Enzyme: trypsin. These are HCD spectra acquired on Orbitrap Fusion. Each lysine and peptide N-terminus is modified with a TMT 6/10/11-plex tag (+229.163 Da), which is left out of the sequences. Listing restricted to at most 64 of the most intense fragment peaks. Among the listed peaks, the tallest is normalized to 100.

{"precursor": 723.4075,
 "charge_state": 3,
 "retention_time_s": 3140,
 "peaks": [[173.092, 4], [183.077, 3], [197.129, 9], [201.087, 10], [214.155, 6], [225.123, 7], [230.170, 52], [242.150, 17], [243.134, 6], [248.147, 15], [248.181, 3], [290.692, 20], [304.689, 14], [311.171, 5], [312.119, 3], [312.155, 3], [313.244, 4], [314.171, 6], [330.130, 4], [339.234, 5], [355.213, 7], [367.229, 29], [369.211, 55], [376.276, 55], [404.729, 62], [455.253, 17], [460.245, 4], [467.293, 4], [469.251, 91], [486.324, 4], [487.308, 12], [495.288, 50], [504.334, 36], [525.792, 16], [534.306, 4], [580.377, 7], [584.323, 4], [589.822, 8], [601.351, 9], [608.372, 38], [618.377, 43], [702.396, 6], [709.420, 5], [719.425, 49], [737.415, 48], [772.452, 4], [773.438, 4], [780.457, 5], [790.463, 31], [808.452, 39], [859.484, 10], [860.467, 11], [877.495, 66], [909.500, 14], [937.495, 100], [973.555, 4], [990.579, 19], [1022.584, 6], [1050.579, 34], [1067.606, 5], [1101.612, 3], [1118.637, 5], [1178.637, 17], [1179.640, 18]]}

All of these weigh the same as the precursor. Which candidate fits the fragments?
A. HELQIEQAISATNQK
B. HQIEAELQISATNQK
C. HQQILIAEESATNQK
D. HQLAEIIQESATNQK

Choice B (HQIEAELQISATNQK). For the b and y ions, the match counts are 12 for A, 23 for B, 10 for C and 13 for D.

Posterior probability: 99%
Identified fragments:
b6: 937.495
b6^2: 469.251
y6: 877.495
b5^2: 404.729
b4^2: 369.211
y1: 376.276
whole tag: 230.170
b2: 495.288
y4: 719.425
b4: 737.415
y3: 618.377
b5: 808.452
b3: 608.372
y2: 504.334
b7: 1050.579
y5: 790.463
b1: 367.229
y7: 990.579
b8 M+1: 1179.640
b8: 1178.637
internal QI: 242.150
b7^2: 525.792
b2^2: 248.147
b3^2: 304.689
a6: 909.500
y2-NH3: 487.308
y6-NH3: 860.467
internal EA: 201.087
y6-H2O: 859.484
y3-NH3: 601.351
b8^2: 589.822
internal IE-H2O: 225.123
a3: 580.377
internal IEA: 314.171
internal QI-CO: 214.155
y4-NH3: 702.396
internal IE: 243.134
a7: 1022.584
a4: 709.420
a5: 780.457
a1: 339.234
y8: 1118.637
a2: 467.293
y7-NH3: 973.555
y5-NH3: 773.438
internal AT: 173.092
y2-H2O: 486.324
y5-H2O: 772.452
internal EAE: 330.130
b6-H2O^2: 460.245
y8-NH3: 1101.612
internal EAE-H2O: 312.119
internal EA-H2O: 183.077